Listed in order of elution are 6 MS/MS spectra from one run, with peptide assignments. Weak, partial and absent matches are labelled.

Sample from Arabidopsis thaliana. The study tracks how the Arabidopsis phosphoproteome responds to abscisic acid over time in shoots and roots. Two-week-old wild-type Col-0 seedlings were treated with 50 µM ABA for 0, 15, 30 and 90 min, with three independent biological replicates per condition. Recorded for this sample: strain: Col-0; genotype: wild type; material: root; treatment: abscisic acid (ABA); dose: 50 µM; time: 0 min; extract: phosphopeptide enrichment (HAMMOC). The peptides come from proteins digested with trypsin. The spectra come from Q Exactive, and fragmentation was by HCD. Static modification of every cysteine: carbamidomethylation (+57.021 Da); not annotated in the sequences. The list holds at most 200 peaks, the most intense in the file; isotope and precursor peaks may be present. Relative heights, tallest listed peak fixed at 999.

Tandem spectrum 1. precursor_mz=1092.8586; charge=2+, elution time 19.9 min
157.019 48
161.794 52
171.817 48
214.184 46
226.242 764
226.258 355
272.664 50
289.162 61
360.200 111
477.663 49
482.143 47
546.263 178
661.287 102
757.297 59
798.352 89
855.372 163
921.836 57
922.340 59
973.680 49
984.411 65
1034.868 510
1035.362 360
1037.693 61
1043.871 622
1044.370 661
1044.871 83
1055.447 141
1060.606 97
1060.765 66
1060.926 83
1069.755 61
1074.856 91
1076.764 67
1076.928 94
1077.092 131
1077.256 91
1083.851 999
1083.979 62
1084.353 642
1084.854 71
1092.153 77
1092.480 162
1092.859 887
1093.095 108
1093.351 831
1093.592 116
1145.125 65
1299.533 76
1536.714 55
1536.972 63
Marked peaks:
289.162: y(3)
360.200: y(4)
546.263: y(6)
661.287: y(7)
798.352: y(8)
855.372: y(9)
984.411: y(10)
1055.447: y(11)
1299.533: y(13)
921.836: y(18)-H3PO4^2
1043.871: precursor-H3PO4^2
1083.851: precursor-H2O^2
1092.859: precursor^2
922.340: y(18)-H3PO4^2 iso1
1044.370: precursor-H3PO4^2 iso1
1044.871: precursor-H3PO4^2 iso2
1084.353: precursor-H2O^2 iso1
1084.854: precursor-H2O^2 iso2
1093.351: precursor^2 iso1
Proposed sequence: EDDS(ph)EDDDEAEGHDGEAGGR
P(correct): 99%
Molecular formula: C78H114N25O47P; Precursor mass error: -0.5 ppm; Organism: Arabidopsis thaliana

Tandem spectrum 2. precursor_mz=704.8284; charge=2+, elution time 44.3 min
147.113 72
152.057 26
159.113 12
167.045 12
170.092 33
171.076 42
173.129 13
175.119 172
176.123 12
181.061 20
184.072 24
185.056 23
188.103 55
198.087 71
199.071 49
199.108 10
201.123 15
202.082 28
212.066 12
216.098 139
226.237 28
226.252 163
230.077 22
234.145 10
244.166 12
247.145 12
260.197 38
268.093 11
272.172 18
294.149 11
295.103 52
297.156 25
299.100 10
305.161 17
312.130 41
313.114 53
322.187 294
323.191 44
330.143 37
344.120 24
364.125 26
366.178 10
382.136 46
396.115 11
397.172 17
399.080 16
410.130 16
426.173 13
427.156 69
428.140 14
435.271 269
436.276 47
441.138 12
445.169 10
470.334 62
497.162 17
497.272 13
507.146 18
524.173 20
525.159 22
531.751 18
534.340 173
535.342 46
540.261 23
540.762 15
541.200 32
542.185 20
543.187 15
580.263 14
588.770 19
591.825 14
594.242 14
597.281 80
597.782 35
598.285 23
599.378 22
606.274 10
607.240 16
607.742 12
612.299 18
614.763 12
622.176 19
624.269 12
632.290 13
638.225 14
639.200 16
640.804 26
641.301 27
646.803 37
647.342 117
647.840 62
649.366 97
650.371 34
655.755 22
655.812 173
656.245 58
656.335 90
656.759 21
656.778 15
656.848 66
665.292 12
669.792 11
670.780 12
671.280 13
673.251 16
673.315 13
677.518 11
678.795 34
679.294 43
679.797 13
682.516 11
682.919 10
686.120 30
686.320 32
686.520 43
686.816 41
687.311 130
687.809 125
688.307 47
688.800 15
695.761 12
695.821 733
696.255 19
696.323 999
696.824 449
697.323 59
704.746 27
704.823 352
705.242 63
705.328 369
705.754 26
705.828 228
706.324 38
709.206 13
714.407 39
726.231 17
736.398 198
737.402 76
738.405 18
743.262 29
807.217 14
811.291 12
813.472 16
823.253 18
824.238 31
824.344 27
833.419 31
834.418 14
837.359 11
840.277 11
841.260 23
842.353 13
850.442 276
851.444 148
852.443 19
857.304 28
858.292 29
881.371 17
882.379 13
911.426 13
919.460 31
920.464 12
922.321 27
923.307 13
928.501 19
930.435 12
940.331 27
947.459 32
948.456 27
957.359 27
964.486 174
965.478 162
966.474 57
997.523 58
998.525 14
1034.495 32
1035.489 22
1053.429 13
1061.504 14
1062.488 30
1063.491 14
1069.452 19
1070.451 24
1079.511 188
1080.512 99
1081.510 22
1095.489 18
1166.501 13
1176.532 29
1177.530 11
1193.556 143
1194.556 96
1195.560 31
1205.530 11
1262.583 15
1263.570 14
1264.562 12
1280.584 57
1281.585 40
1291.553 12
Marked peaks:
175.119: y(1)
322.187: y(2)
435.271: y(3)
534.340: y(4)
649.366: y(5)
736.398: y(6)
850.442: y(7)
964.486: y(8)
1079.511: y(9)
540.261: y(9)^2
1193.556: y(10)
597.281: y(10)^2
1280.584: y(11)
216.098: b(2)
330.143: b(3)
445.169: b(4)
673.251: b(6)
305.161: y(2)-NH3
833.419: y(7)-NH3
947.459: y(8)-NH3
1061.504: y(9)-H2O
1062.488: y(9)-NH3
531.751: y(9)-NH3^2
1176.532: y(10)-NH3
588.770: y(10)-NH3^2
1262.583: y(11)-H2O
1263.570: y(11)-NH3
632.290: y(11)-NH3^2
198.087: b(2)-H2O
199.071: b(2)-NH3
312.130: b(3)-H2O
313.114: b(3)-NH3
427.156: b(4)-H2O
428.140: b(4)-NH3
541.200: b(5)-H2O
542.185: b(5)-NH3
743.262: b(7)-NH3
857.304: b(8)-H2O
858.292: b(8)-NH3
957.359: b(9)-NH3
1069.452: b(10)-H2O
188.103: a(2)
695.821: precursor-H2O^2
704.823: precursor^2
184.072: internal SN-H2O
202.082: internal SN
230.077: internal NN(deam)
344.120: internal NN(deam)N
176.123: y(1) iso1
323.191: y(2) iso1
436.276: y(3) iso1
535.342: y(4) iso1
540.762: y(9)^2 iso1
597.782: y(10)^2 iso1
598.285: y(10)^2 iso2
650.371: y(5) iso1
696.323: precursor-H2O^2 iso1
696.824: precursor-H2O^2 iso2
697.323: precursor-H2O^2 iso3
705.328: precursor^2 iso1
705.828: precursor^2 iso2
706.324: precursor^2 iso3
737.402: y(6) iso1
738.405: y(6) iso2
834.418: y(7)-NH3 iso1
851.444: y(7) iso1
852.443: y(7) iso2
948.456: y(8)-NH3 iso1
1063.491: y(9)-NH3 iso1
1070.451: b(10)-H2O iso1
1080.512: y(9) iso1
1081.510: y(9) iso2
1177.530: y(10)-NH3 iso1
1194.556: y(10) iso1
1195.560: y(10) iso2
1264.562: y(11)-NH3 iso1
1281.585: y(11) iso1
Proposed sequence: QSNN(deam)NNSDVIFR
P(correct): 98%
Molecular formula: C57H89N19O23; Precursor mass error: +3.1 ppm

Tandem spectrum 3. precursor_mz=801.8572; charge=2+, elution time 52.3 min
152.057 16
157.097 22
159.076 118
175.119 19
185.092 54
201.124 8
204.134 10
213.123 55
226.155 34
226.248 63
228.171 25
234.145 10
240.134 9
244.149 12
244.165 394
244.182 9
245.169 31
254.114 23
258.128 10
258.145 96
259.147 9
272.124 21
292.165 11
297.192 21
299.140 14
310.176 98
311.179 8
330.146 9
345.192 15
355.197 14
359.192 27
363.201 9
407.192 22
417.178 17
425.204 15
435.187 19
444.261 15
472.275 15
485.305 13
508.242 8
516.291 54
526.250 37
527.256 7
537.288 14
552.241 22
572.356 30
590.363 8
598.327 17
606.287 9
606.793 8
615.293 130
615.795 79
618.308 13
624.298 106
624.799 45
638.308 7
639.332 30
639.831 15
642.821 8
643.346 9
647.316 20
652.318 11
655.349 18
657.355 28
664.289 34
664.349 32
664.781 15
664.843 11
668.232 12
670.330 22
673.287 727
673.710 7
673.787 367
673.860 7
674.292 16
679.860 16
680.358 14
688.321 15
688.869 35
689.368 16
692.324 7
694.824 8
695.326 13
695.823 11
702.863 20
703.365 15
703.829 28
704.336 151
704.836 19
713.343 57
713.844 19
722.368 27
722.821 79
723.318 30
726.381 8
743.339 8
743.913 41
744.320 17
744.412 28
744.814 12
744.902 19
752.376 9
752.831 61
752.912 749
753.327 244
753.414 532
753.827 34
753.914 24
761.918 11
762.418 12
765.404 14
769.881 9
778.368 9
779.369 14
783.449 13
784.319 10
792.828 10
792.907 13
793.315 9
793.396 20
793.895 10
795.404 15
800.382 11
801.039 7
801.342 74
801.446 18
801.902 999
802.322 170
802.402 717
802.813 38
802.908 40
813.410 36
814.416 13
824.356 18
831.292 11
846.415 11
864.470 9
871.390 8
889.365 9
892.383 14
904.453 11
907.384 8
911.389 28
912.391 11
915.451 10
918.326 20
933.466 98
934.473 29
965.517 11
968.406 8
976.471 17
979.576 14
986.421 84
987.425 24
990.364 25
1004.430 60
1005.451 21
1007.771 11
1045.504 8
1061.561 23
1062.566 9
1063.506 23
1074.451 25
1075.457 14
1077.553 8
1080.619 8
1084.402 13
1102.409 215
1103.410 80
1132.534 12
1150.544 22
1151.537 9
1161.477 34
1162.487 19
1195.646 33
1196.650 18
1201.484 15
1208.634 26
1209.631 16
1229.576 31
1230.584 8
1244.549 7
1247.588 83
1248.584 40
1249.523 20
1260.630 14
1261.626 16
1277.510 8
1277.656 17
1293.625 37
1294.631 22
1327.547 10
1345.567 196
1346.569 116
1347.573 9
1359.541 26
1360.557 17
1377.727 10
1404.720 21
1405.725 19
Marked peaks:
244.165: y(2)
359.192: y(3)
472.275: y(4)
657.355: y(6)
824.356: y(7)
911.389: y(8)
1074.451: y(9)
1161.477: y(10)
1345.567: y(12)
673.287: y(12)^2
722.821: y(13)^2
159.076: b(2)
258.145: b(3)
355.197: b(4)
692.324: b(7)
1359.541: b(13)
226.155: y(2)-H2O
726.381: y(7)-H3PO4
813.410: y(8)-H3PO4
976.471: y(9)-H3PO4
1063.506: y(10)-H3PO4
1150.544: y(11)-H3PO4
1247.588: y(12)-H3PO4
1327.547: y(12)-H2O
624.298: y(12)-H3PO4^2
240.134: b(3)-H2O
254.114: internal PSS-H2O
272.124: internal PSS
435.187: internal PSSY
245.169: y(2) iso1
259.147: b(3) iso1
624.799: y(12)-H3PO4^2 iso1
673.787: y(12)^2 iso1
674.292: y(12)^2 iso2
723.318: y(13)^2 iso1
814.416: y(8)-H3PO4 iso1
912.391: y(8) iso1
1075.457: y(9) iso1
1151.537: y(11)-H3PO4 iso1
1162.487: y(10) iso1
1248.584: y(12)-H3PO4 iso1
1346.569: y(12) iso1
1347.573: y(12) iso2
Proposed sequence: SAVPSSYSS(ph)GQLDPK
P(correct): 90%
Also possible: SAVPSSYS(ph)SGQLDPK - 10%
Localization is not certain.
Molecular formula: C65H104N17O28P; Precursor mass error: +1.5 ppm; Organism: Arabidopsis thaliana

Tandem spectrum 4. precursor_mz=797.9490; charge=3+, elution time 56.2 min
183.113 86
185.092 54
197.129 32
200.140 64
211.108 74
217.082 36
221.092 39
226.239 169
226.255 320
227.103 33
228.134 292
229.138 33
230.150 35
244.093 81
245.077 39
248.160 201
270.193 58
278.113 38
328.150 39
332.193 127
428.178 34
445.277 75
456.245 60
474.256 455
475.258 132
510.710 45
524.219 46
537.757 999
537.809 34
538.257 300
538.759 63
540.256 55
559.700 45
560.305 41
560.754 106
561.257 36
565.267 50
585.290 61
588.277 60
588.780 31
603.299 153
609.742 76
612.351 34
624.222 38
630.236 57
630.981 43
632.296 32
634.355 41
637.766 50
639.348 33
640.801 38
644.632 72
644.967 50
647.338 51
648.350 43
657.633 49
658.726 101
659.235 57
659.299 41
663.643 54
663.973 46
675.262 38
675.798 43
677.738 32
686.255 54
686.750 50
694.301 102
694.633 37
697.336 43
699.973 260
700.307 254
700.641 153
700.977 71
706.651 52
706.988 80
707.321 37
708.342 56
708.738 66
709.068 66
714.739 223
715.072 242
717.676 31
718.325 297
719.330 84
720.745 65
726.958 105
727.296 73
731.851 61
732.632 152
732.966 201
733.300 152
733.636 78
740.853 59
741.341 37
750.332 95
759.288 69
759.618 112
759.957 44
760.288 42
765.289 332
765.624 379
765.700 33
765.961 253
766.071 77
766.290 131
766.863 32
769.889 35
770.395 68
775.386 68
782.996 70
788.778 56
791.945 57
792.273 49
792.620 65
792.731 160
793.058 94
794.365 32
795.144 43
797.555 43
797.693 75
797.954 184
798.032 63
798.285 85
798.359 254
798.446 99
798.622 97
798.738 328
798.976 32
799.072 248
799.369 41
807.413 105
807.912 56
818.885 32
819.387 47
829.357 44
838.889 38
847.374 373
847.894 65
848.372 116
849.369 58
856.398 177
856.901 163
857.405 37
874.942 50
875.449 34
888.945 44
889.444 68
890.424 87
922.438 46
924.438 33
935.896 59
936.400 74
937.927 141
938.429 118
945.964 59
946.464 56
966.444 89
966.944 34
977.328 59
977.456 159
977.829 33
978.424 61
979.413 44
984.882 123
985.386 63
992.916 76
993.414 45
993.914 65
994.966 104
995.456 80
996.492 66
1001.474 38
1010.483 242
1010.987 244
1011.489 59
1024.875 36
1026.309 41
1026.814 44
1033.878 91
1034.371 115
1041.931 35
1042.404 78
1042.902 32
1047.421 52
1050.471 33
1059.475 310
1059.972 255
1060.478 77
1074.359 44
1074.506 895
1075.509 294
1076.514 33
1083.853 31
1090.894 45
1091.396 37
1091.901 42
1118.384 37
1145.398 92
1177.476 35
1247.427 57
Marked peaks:
248.160: y(2)
474.256: y(4)
603.299: y(5)
718.325: y(6)
847.374: y(7)
1145.398: y(9)
1026.309: y(16)^2
228.134: b(2)
456.245: b(4)
612.351: b(5)
1118.384: b(9)
559.700: b(9)^2
1247.427: b(10)
624.222: b(10)^2
230.150: y(2)-H2O
585.290: y(5)-H2O
829.357: y(7)-H2O
1047.421: y(9)-H3PO4
524.219: y(9)-H3PO4^2
977.328: y(16)-H3PO4^2
1090.894: y(18)-H3PO4^2
211.108: b(2)-NH3
510.710: b(9)-H3PO4^2
658.726: b(11)-H3PO4^2
788.778: b(13)-H3PO4^2
200.140: a(2)
765.289: precursor-H3PO4^3
791.945: precursor-H2O^3
797.954: precursor^3
328.150: internal PET
229.138: b(2) iso1
475.258: y(4) iso1
719.330: y(6) iso1
765.624: precursor-H3PO4^3 iso1
765.961: precursor-H3PO4^3 iso2
766.290: precursor-H3PO4^3 iso3
792.273: precursor-H2O^3 iso1
798.285: precursor^3 iso1
798.622: precursor^3 iso2
848.372: y(7) iso1
849.369: y(7) iso2
977.829: y(16)-H3PO4^2 iso1
1026.814: y(16)^2 iso1
1091.396: y(18)-H3PO4^2 iso1
1091.901: y(18)-H3PO4^2 iso2
Proposed sequence: LNLDRS(ph)S(ph)GDES(ph)MEDEPETK
P(correct): 90%
Molecular formula: C85H141N24O48P3S; Precursor mass error: -0.5 ppm

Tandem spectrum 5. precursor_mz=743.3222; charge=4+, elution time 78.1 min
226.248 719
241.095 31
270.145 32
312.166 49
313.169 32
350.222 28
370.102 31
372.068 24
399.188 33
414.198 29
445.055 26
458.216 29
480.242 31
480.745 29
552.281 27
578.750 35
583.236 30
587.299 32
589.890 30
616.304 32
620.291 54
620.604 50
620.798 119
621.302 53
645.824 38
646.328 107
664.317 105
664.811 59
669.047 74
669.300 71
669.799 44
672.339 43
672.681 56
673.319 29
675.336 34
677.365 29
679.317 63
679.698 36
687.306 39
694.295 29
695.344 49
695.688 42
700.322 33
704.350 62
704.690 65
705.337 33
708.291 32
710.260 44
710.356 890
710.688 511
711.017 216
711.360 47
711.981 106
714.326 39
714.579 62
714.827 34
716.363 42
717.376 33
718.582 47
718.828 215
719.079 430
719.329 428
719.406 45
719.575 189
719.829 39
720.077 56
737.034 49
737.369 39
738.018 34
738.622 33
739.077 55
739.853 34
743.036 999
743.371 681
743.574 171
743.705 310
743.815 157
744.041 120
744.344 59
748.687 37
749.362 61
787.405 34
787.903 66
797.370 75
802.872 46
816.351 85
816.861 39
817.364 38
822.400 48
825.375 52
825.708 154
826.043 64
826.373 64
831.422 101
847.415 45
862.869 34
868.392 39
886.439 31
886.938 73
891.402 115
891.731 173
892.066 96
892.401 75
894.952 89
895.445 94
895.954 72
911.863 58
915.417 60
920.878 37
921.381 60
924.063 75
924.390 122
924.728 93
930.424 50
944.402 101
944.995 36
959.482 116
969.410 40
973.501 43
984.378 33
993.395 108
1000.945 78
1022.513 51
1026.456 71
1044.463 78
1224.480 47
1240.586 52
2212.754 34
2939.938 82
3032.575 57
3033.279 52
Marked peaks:
687.306: y(6)
816.351: y(7)
915.417: y(8)
458.216: y(8)^2
1044.463: y(9)
1240.586: y(11)
620.798: y(11)^2
414.198: y(11)^3
924.063: y(24)^3
930.424: b(9)
669.300: y(6)-H2O
1026.456: y(9)-H2O
270.145: b(3)-H2O
399.188: b(4)-H2O
578.750: b(11)-H2O^2
718.828: precursor-H3PO4^4
739.077: precursor-NH3^4
621.302: y(11)^2 iso1
719.079: precursor-H3PO4^4 iso1
719.329: precursor-H3PO4^4 iso2
719.575: precursor-H3PO4^4 iso3
924.390: y(24)^3 iso1
924.728: y(24)^3 iso2
Proposed sequence: SLSENDAGRN(deam)ELFES(ph)PVEVEDHNSSK
P(correct): 40%
Also possible: SLSENDAGRNELFES(ph)PVEVEDHNSSK with an M+1 precursor - 15%; S(ph)LSENDAGRNELFESPVEVEDHNSSK with an M+1 precursor - 15%; SLSEN(deam)DAGRNELFES(ph)PVEVEDHNSSK - 10%; something else - 20%
Organism: Arabidopsis thaliana

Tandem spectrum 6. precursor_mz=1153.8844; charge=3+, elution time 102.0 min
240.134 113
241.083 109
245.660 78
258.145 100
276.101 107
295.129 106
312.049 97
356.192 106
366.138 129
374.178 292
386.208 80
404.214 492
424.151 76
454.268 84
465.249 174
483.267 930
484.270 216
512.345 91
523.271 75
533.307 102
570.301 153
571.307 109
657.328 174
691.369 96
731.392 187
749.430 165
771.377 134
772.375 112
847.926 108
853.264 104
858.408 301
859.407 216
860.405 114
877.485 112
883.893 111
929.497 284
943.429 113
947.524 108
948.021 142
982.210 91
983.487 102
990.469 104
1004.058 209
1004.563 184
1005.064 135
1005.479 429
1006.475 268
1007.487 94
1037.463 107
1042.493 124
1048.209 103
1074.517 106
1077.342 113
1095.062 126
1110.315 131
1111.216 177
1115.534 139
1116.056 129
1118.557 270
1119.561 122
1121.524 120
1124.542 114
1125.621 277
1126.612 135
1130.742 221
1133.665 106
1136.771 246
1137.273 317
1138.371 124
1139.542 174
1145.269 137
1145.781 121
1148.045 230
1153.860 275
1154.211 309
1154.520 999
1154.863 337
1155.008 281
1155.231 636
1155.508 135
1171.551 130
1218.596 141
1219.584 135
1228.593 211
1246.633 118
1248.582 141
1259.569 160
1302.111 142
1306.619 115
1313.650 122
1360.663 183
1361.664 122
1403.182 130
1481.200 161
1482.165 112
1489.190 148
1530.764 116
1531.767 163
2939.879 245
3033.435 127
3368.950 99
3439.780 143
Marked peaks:
483.267: y(4)
570.301: y(5)
657.328: y(6)
771.377: y(7)
858.408: y(8)
1005.479: y(9)
1118.557: y(10)
1246.633: y(11)
1360.663: y(12)
1530.764: y(14)
1481.200: y(26)^2
386.208: b(4)
749.430: b(7)
883.893: b(16)^2
1171.551: b(21)^2
1489.190: b(27)^2
1228.593: y(11)-H2O
1219.584: b(22)-NH3^2
356.192: internal LNQ
484.270: y(4) iso1
571.307: y(5) iso1
772.375: y(7) iso1
859.407: y(8) iso1
860.405: y(8) iso2
1006.475: y(9) iso1
1007.487: y(9) iso2
1119.561: y(10) iso1
1361.664: y(12) iso1
1531.767: y(14) iso1
Proposed sequence: ASNILLHPN(deam)QDTCVSDYGLNQLFSNSSPPNR
P(correct): 50%
Also possible: ASNILLHPNQDTCVSDYGLNQLFSNSSPPNR with an M+1 precursor - 20%; ASNILLHPNQ(deam)DTCVSDYGLNQLFSNSSPPNR - 5%; something else - 25%